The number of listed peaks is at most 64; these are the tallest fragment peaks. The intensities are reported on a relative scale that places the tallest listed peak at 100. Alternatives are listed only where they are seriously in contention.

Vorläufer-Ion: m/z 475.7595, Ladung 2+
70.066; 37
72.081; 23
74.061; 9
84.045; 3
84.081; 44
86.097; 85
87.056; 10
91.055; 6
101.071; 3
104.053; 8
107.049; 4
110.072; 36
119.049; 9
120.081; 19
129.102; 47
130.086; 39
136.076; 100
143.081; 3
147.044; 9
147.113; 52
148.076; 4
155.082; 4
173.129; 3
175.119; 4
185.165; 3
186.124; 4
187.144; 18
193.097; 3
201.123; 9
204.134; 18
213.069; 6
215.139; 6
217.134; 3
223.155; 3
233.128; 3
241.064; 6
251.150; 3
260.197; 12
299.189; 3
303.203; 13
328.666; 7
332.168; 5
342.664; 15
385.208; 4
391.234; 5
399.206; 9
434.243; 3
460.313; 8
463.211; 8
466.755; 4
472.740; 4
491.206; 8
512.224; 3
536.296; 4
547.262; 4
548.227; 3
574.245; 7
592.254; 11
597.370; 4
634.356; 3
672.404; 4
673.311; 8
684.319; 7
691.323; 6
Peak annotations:
70.066  imm P
72.081  imm V
74.061  imm T
84.081  imm K-NH3
86.097  imm L/I
110.072  imm H
129.102  y(1)-H2O
130.086  y(1)-NH3
147.113  y(1)
173.129  internal TV-CO
201.123  internal TV
213.069  a(2)
223.155  internal LH-CO
241.064  b(2)
251.150  internal LH
260.197  y(2)
299.189  y(5)^2
460.313  y(4)
463.211  a(4)
466.755  precursor-H2O^2
491.206  b(4)
574.245  b(5)-H2O
592.254  b(5)
597.370  y(5)
673.311  b(6)-H2O
691.323  b(6)
ID: C(+39.99)PLHTVLK [75%]
Precursor neutral mass: 949.504 Da

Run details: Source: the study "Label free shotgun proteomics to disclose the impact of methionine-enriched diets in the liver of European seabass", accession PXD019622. Source species: Dicentrarchus labrax. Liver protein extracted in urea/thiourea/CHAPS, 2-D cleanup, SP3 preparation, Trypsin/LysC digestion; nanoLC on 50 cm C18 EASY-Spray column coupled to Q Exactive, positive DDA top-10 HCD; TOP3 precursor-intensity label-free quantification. Conditions of this sample: material: liver; time: 85 days of feeding. Enzymatic digestion was performed using trypsin. The spectra were recorded on Q Exactive.